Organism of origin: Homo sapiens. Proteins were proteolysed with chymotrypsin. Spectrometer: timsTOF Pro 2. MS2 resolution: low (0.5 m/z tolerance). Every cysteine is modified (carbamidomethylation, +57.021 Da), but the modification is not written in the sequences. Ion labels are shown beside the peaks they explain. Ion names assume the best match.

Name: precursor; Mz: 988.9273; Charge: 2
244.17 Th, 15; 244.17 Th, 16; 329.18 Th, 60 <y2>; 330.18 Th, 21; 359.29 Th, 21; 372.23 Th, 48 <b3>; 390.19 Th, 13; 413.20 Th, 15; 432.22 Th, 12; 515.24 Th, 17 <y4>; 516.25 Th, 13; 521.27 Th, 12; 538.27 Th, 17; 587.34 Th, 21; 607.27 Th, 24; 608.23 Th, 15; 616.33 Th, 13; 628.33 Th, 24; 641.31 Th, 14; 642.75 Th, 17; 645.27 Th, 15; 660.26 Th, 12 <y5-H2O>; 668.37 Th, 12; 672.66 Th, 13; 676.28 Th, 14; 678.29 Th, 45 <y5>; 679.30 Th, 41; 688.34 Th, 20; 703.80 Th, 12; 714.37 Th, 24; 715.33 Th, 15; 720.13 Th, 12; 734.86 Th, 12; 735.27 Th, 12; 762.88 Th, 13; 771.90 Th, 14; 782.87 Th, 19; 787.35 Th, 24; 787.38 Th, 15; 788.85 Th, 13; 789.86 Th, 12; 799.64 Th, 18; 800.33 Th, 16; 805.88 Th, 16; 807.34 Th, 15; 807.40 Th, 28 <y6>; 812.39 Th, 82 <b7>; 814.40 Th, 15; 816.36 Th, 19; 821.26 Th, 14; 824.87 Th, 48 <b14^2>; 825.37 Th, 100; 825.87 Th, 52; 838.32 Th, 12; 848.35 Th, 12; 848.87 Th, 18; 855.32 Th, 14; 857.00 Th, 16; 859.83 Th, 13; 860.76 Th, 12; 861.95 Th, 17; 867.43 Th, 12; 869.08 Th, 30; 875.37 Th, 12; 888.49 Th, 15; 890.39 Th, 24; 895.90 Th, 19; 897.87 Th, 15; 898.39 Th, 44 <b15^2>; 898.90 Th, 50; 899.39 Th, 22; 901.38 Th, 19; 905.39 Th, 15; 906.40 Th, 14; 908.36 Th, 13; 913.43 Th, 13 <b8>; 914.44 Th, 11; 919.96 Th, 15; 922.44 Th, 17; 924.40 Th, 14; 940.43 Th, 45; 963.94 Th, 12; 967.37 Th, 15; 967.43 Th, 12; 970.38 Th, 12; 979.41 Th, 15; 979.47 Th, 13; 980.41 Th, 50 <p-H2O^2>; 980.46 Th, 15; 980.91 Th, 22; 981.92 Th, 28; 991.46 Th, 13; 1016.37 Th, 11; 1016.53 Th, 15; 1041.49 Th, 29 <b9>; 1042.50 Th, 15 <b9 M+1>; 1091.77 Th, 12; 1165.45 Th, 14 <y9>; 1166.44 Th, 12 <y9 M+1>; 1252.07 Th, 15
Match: TRNPDDITQEEYGEFY - confident
Chemical formula: C86H121N21O33
Calculated monoisotopic mass: 1975.8436 Da
Explained intensity: 25%
Cleavages seen: 9 of 15
Residues the ladder does not order: T1-N3, P4-I7, G13-E14